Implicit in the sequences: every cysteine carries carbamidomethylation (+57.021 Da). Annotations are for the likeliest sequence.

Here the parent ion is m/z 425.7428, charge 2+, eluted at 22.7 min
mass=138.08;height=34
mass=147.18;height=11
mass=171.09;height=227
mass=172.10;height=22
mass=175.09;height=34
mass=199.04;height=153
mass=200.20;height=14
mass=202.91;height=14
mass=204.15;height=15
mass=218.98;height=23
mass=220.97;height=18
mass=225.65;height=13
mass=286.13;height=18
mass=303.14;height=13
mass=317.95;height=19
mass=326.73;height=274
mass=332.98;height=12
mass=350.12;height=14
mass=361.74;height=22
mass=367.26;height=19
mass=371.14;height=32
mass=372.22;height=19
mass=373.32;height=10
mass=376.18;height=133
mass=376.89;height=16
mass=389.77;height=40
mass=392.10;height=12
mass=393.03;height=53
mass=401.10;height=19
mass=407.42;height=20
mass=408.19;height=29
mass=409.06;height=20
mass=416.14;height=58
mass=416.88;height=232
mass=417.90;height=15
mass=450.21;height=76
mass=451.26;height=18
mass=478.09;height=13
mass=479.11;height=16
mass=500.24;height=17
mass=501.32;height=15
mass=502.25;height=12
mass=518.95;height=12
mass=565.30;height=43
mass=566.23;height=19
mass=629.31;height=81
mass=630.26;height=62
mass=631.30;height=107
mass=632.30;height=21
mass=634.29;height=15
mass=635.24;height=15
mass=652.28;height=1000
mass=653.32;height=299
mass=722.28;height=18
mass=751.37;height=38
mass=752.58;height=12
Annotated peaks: 175.09 = y1; 450.21 = y3; 565.30 = y4; 652.28 = y5; 326.73 = y5^2; 751.37 = y6; 376.18 = y6^2; 199.04 = b2; 171.09 = a2; 416.88 = prec-18^2; 451.26 = y3 isotope; 566.23 = y4 isotope; 653.32 = y5 isotope
Best candidate: VVSDFKR
Assignment confidence: 0.99
Mods: none | Chemical formula: C38H63N11O11 | Precursor mass error: +0.2 ppm | Order not fixed by the main ion series: F5-K6

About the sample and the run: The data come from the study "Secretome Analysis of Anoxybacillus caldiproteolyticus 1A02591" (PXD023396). Material from Thermaerobacillus caldiproteolyticus was analysed. Proteins were subjected to digestion with trypsin. The measurements used LTQ Orbitrap Elite as the mass spectrometer and CID for fragmentation. Fragment tolerance: 0.5 m/z.